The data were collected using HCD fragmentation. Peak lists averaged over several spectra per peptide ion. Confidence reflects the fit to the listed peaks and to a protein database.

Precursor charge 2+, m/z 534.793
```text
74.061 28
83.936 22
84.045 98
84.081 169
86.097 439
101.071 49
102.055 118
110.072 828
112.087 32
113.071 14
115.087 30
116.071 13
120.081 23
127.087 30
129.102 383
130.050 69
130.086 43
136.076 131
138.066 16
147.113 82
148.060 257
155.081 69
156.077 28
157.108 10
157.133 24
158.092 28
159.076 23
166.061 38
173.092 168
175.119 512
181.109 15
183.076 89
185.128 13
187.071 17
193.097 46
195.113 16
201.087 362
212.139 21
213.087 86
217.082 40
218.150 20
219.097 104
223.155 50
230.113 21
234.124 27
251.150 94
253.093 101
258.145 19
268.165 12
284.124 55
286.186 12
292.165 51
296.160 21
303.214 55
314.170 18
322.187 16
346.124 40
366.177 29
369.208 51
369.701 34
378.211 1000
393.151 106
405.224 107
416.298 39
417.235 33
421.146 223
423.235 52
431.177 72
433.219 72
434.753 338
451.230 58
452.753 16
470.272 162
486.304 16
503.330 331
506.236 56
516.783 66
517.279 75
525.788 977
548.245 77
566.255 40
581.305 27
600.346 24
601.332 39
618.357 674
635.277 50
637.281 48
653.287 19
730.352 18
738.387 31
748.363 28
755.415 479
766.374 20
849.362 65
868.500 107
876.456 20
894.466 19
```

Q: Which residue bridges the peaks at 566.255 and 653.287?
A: Here the gap is 87.032, a match for serine (S) with its residue mass of 87.032.

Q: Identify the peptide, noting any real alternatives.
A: EALHDSLKR
Conf.: 99%

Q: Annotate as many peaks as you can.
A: 84.045 [immonium E-18] | 84.081 [immonium K-17] | 86.097 [immonium L/I] | 102.055 [a1] | 110.072 [immonium H] | 112.087 [immonium R-17] | 157.108 [y1-18] | 157.133 [internal AL-28] | 158.092 [y1-17] | 173.092 [a2] | 175.119 [y1] | 183.076 [b2-18] | 185.128 [internal AL] | 201.087 [b2] | 223.155 [internal LH-28] | 251.150 [internal LH] | 253.093 [internal HD] | 296.160 [b3-18] | 303.214 [y2] | 314.170 [b3] | 322.187 [internal ALH] | 366.177 [internal LHD] | 369.208 [y6-18(2+)] | 369.701 [y6-17(2+)] | 378.211 [y6(2+)] | 416.298 [y3] | 423.235 [a4] | 433.219 [b4-18] | 434.753 [y7(2+)] | 451.230 [b4] | 470.272 [y8(2+)] | 486.304 [y4-17] | 503.330 [y4] | 525.788 [parent-18(2+)] | 548.245 [b5-18] | 566.255 [b5] | 600.346 [y5-18] | 601.332 [y5-17] | 618.357 [y5] | 635.277 [b6-18] | 653.287 [b6] | 738.387 [y6-17] | 748.363 [b7-18] | 755.415 [y6] | 766.374 [b7] | 868.500 [y7] | 876.456 [b8-18] | 894.466 [b8]